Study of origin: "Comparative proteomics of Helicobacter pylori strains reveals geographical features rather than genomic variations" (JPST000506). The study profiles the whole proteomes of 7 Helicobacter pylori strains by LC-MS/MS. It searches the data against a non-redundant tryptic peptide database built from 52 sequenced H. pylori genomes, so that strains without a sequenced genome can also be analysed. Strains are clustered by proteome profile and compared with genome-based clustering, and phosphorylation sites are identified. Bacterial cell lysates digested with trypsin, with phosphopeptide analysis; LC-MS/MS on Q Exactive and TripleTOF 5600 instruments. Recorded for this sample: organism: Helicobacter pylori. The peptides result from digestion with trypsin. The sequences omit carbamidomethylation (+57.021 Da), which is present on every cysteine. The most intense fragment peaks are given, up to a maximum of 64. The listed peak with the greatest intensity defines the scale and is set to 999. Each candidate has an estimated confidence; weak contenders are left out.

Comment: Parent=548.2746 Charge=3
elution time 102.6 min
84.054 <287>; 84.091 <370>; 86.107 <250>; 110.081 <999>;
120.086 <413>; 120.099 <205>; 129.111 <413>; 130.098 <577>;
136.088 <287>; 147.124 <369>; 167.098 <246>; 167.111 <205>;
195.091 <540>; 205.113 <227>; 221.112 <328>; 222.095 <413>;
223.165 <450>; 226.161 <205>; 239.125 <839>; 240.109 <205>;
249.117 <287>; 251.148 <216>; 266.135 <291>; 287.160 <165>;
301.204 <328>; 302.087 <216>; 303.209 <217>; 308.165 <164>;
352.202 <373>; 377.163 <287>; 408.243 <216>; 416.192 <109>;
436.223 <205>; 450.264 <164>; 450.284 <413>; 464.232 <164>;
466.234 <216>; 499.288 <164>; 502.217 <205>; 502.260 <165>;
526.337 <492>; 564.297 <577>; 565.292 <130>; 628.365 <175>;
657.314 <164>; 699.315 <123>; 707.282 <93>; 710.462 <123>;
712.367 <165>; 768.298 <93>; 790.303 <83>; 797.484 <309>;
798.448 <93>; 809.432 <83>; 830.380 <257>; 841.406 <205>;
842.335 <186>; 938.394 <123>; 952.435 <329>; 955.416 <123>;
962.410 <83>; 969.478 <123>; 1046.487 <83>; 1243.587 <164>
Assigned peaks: b(3) (352.20) | y(8)-NH3 (952.44) | b(4)++ (205.11) | y(7) (841.41) | y(6) (712.37) | y(4) (450.26) | b(6)-NH3 (657.31) | y(5) (565.29) | b(12)++ (699.32) | y(8) (969.48)
Proposed sequence: THIGQHQEFDFGVK (0.90)
Modifications: none
Chemical formula: C74H107N21O22
Cleavages seen: 8 of 13
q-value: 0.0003
Neutral mass: 1641.802 Da